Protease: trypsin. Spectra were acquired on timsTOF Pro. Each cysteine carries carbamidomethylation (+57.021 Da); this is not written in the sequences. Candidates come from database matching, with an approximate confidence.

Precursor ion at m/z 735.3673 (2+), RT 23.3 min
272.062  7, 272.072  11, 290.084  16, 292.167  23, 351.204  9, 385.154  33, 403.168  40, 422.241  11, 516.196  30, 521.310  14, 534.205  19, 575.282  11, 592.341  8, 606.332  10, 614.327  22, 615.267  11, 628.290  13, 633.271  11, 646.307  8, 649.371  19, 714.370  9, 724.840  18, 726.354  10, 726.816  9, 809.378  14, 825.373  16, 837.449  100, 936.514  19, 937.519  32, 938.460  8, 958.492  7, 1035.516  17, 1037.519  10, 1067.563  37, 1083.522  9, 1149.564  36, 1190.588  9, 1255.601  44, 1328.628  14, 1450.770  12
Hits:
1. ECIMVTSGAVAFGK [0.99]
PTMs: only the fixed ones; Chemical formula: C63H104N16O20S2; Calculated mass: 1468.7054 Da; Error: +9.9 ppm; Intensity explained: 53%; Order taken from the database: E1-C2, T6-S7, F12-K14
Interpreted peaks: b_2-H2O 272.07, b_2 290.08, y_3 351.20, b_3-H2O 385.15, b_3 403.17, y_4 422.24, b_4-H2O 516.20, y_5 521.31, b_4 534.21, y_6 592.34, b_5-H2O 615.27, b_5 633.27, y_7 649.37, p-H2O 2+ 726.35, y_9 837.45, y_10 936.51, y_11 1067.56